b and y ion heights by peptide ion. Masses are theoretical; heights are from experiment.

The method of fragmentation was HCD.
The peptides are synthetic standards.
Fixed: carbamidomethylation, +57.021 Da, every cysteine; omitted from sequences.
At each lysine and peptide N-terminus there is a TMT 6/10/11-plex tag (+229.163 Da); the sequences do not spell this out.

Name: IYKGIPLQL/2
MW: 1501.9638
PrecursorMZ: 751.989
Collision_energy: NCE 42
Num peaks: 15
132.102 4 y1
260.160 13 y2
343.254 34 b1
373.245 2 y3
460.802 85 b4++
470.297 8 y4
506.318 16 b2
517.344 100 b5++
565.871 7 b6++
622.413 14 b7++
686.442 4 b8++
863.576 11 b3
920.597 26 b4
1033.681 10 b5
1160.724 2 y8

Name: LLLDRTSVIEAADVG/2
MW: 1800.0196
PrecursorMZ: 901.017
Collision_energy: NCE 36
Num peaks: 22
175.108 4 y2
343.254 13 b1
456.338 8 b2
514.819 2 b7++
564.353 6 b8++
569.422 4 b3
620.895 10 b9++
684.449 14 b4
685.416 41 b10++
720.935 22 b11++
756.453 16 b12++
813.967 100 b13++
863.501 8 b14++
1028.630 1 b7
1117.585 5 y11
1127.699 4 b8
1240.783 3 b9
1345.696 2 y13
1369.825 5 b10
1440.862 2 b11
1458.780 4 y14
1626.926 3 b13

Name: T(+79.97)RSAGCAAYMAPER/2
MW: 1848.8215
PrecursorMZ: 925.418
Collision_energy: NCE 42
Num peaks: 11
175.119 100 y1
401.214 29 y3
472.251 15 y4
603.292 9 y5
720.330 8 y13++
766.355 12 y6
837.392 10 y7
908.429 13 y8
1125.482 10 y10
1196.519 10 y11
1283.551 14 y12

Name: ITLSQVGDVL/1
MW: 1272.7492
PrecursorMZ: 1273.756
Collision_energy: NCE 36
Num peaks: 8
343.254 73 b1
444.302 95 b2
557.386 67 b3
644.418 75 b4
772.477 100 b5
871.545 23 b6
1043.593 76 b8
1142.662 9 b9

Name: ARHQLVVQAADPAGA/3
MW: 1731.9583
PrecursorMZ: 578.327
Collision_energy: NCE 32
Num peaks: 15
147.076 5 y2
218.114 2 y3
301.207 1 b1
315.166 15 y4
418.259 3 b5++
430.193 1 y5
467.793 6 b6++
517.327 10 b7++
581.356 21 b8++
616.875 21 b9++
652.393 14 b10++
709.907 100 b11++
758.433 2 b12++
793.952 3 b13++
934.578 1 b6

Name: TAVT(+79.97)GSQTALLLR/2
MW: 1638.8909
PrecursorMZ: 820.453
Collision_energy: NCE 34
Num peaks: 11
175.119 88 y1
288.203 15 y2
331.218 87 b1
401.287 13 y3
402.255 86 b2
501.323 61 b3
514.371 9 y4
686.456 12 y6
814.515 15 y7
901.547 13 y8
958.568 100 y9

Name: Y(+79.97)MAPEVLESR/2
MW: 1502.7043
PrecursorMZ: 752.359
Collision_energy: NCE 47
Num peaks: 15
175.119 62 y1
262.151 100 y2
391.194 11 y3
473.200 86 b1
504.278 10 y4
603.346 17 y5
604.240 51 b2
675.277 75 b3
732.389 2 y6
772.330 3 b4
829.441 11 y7
900.479 4 y8
901.373 31 b5
1000.441 3 b6
1031.519 3 y9

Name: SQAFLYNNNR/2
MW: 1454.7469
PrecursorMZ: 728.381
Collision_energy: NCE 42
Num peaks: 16
175.119 68 y1
289.162 18 y2
317.202 61 b1
403.205 13 y3
445.261 65 b2
516.298 100 b3
663.366 87 b4
680.311 12 y5
776.450 37 b5
793.395 9 y6
939.514 6 b6
940.464 10 y7
1011.501 7 y8
1053.557 4 b7
1139.559 4 y9
1281.642 6 b9

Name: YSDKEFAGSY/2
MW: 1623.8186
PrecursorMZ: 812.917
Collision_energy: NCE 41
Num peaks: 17
182.081 15 y1
269.113 8 y2
326.135 1 y3
393.234 46 b1
480.266 16 b2
541.300 45 b5++
595.292 100 b3
614.834 19 b6++
650.353 9 b7++
678.864 6 b8++
722.380 3 b9++
952.550 2 b4
1030.541 9 y7
1081.593 3 b5
1145.568 5 y8
1228.661 2 b6
1232.600 6 y9

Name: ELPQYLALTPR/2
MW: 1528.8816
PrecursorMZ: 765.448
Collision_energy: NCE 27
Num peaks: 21
175.119 5 y1
272.172 17 y2
359.213 70 b1
373.219 10 y3
472.297 100 b2
486.303 4 y4
529.803 3 y9++
557.341 6 y5
569.350 1 b3
586.345 4 y10++
670.425 4 y6
697.408 8 b4
833.488 3 y7
860.472 6 b5
961.547 2 y8
973.556 4 b6
1044.593 5 b7
1058.599 36 y9
1157.677 3 b8
1171.683 10 y10
1258.724 5 b9

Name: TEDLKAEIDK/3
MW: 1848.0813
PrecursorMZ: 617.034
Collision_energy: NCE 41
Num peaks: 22
331.218 17 b1
376.276 93 y1
460.260 19 b2
491.303 26 y2
523.318 17 b5++
558.837 9 b6++
575.287 100 b3
581.366 10 y6++
604.387 23 y3
623.358 28 b7++
637.908 34 y7++
679.900 5 b8++
688.371 16 b4
695.421 7 y8++
733.429 18 y4
737.414 28 b9++
759.943 7 y9++
804.466 34 y5
1045.629 5 b5
1116.667 6 b6
1161.724 2 y6
1245.709 4 b7

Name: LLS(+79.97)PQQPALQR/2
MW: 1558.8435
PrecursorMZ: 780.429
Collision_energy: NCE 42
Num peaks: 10
175.119 48 y1
303.178 9 y2
343.254 100 b1
416.262 7 y3
456.338 33 b2
487.299 4 y4
584.352 36 y5
712.410 6 y6
840.469 4 y7
937.521 51 y8

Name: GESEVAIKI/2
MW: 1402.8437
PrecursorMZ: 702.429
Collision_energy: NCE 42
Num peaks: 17
132.102 1 y1
287.192 19 b1
416.234 37 b2
451.300 11 y6++
489.360 56 y2
503.266 20 b3
602.444 25 y3
632.309 100 b4
636.882 15 b8++
673.481 32 y4
731.377 71 b5
772.549 12 y5
802.414 96 b6
901.592 8 y6
915.498 36 b7
988.624 5 y7
1117.667 5 y8